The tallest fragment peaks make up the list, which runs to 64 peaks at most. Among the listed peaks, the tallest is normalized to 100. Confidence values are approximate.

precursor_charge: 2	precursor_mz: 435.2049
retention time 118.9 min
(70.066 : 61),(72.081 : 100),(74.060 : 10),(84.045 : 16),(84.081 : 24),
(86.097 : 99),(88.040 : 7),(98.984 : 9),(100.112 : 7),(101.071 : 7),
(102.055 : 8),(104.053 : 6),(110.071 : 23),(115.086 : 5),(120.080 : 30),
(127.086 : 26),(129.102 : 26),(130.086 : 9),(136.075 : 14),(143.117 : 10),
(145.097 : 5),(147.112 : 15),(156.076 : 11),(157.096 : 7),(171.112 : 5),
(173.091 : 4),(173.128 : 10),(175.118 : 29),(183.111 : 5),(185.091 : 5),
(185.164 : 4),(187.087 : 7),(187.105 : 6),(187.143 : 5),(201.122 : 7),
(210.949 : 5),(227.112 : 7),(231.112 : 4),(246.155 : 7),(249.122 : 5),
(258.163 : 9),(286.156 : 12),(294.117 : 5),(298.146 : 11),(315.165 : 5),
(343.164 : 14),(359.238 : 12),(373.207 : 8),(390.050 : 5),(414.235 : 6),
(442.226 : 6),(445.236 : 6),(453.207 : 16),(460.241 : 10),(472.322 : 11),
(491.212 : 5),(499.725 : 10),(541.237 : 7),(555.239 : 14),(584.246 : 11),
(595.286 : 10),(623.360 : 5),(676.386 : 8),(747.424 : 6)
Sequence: VWMPEAH
Probability correct: 45%
Interpreted peaks:
(70.066 : 61) = immonium P,(72.081 : 100) = immonium V,(74.060 : 10) = ?,(84.045 : 16) = immonium E-H2O,(84.081 : 24) = ?,
(86.097 : 99) = ?,(88.040 : 7) = ?,(98.984 : 9) = ?,(100.112 : 7) = ?,(101.071 : 7) = ?,
(102.055 : 8) = immonium E,(104.053 : 6) = immonium M,(110.071 : 23) = immonium H,(115.086 : 5) = ?,(120.080 : 30) = ?,
(127.086 : 26) = ?,(129.102 : 26) = ?,(130.086 : 9) = ?,(136.075 : 14) = ?,(143.117 : 10) = ?,
(145.097 : 5) = ?,(147.112 : 15) = ?,(156.076 : 11) = y1,(157.096 : 7) = ?,(171.112 : 5) = ?,
(173.091 : 4) = ?,(173.128 : 10) = ?,(175.118 : 29) = ?,(183.111 : 5) = ?,(185.091 : 5) = ?,
(185.164 : 4) = ?,(187.087 : 7) = ?,(187.105 : 6) = ?,(187.143 : 5) = ?,(201.122 : 7) = ?,
(210.949 : 5) = ?,(227.112 : 7) = y2,(231.112 : 4) = ?,(246.155 : 7) = ?,(249.122 : 5) = ?,
(258.163 : 9) = a2,(286.156 : 12) = b2,(294.117 : 5) = ?,(298.146 : 11) = ?,(315.165 : 5) = ?,
(343.164 : 14) = ?,(359.238 : 12) = ?,(373.207 : 8) = ?,(390.050 : 5) = ?,(414.235 : 6) = ?,
(442.226 : 6) = ?,(445.236 : 6) = ?,(453.207 : 16) = y4,(460.241 : 10) = ?,(472.322 : 11) = ?,
(491.212 : 5) = ?,(499.725 : 10) = ?,(541.237 : 7) = ?,(555.239 : 14) = ?,(584.246 : 11) = y5,
(595.286 : 10) = ?,(623.360 : 5) = ?,(676.386 : 8) = ?,(747.424 : 6) = ?

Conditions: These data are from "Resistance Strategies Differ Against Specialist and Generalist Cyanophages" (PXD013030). Sample conditions: organism: Synechococcus; treatment: cyanophage infection. Digestion protease: trypsin. Spectra were recorded on Q Exactive using HCD fragmentation.